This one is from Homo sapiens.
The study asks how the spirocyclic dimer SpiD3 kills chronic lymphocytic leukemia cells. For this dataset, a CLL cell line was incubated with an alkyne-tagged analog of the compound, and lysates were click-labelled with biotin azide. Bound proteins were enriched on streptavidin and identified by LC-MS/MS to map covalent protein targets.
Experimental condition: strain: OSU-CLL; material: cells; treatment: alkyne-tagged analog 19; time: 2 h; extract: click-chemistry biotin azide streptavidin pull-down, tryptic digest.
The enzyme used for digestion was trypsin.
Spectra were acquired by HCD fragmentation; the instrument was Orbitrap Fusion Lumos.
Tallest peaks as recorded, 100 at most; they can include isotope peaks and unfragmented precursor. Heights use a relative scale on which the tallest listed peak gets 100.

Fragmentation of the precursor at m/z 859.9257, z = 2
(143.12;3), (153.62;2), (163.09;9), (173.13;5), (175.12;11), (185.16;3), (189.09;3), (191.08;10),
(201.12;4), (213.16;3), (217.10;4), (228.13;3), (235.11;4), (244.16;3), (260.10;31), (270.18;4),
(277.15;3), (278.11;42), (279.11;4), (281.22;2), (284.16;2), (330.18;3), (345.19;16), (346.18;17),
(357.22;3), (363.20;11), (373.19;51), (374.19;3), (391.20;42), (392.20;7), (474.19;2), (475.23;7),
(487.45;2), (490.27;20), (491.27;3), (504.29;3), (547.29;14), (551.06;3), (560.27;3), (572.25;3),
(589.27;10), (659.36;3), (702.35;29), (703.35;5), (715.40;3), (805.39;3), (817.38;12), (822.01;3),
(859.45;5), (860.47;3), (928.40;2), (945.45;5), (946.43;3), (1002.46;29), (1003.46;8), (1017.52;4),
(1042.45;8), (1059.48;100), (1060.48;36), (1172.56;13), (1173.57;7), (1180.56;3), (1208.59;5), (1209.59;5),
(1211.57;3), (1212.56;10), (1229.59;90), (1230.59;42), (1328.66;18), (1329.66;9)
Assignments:
1059.48  y(10)
1229.59  y(12)
373.19  b(3)-H2O
391.20  b(3)
278.11  b(2)
1230.59  y(12) isotope
1060.48  y(10) isotope
260.10  b(2)-H2O
1002.46  y(9)
702.35  y(6)
490.27  b(4)
1328.66  y(13)
346.18  y(3)
547.29  b(5)
1172.56  y(11)
817.38  y(7)
363.20  a(3)
175.12  y(1)
589.27  y(5)
191.08  b(1)
1212.56  y(12)-NH3
1329.66  y(13) isotope
163.09  a(1)
1003.46  y(9) isotope
1042.45  y(10)-NH3
475.23  y(4)
1173.57  y(11) isotope
392.20  b(3) isotope
173.13  int(SL-CO)
703.35  y(6) isotope
201.12  int(SL)
279.11  b(2) isotope
270.18  int(LVG)
374.19  b(3)-H2O isotope
213.16  int(LV)
1211.57  y(12)-H2O
491.27  b(4) isotope
185.16  int(LV-CO)
572.25  y(5)-NH3
228.13  int(LN)
928.40  y(8)-NH3
Suggested sequence: [+43.0058]-FSLVGIGGQDLNEGNR [good, 90%]
Modified residues: carbamylation on the N-terminus | Mass error: -0.9 ppm | Intensity explained: 87% | Bond coverage: 13 of 15 | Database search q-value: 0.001 | Precursor neutral mass: 1717.837 Da